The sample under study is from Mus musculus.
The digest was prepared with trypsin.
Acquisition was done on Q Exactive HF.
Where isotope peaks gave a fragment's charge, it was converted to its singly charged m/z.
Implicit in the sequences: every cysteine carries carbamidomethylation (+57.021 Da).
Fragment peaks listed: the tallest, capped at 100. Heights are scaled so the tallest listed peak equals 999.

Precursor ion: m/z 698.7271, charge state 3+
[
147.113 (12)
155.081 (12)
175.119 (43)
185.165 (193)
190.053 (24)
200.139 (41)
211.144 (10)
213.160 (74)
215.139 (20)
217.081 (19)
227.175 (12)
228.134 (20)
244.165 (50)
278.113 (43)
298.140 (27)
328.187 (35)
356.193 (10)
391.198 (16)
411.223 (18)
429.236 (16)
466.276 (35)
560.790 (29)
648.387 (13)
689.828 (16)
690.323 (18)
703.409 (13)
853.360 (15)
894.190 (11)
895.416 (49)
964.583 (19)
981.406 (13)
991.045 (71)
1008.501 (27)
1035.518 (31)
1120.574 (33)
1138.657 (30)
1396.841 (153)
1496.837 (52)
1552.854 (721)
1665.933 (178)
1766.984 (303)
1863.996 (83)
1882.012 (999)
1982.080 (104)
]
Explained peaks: y18 at 1882.012, y15 at 1552.854, y17 at 1766.984, a2 at 185.165, y16 at 1665.933, y18-18 at 1863.996, b2 at 213.160, y19(2+) at 991.045, y1 at 175.119, int. VQ-28 at 200.139, b3 at 328.187, y11 at 1138.657, int. TL at 215.139, int. VQ at 228.134, int. DT at 217.081, b4-18 at 411.223, b4 at 429.236, y6 at 703.409, int. PG at 155.081, int. PL at 211.144
Top candidate: IVDTLGNSRPGAPLTSVQIR (prob. 90%)
Calculated monoisotopic mass: 2093.1593 Da; Precursor mass error: +0.1 ppm; Share of listed intensity explained: 78%; Measured neutral mass: 2093.159 Da; Order not fixed by the main ion series: G6-R9, P10-L14, T15-I19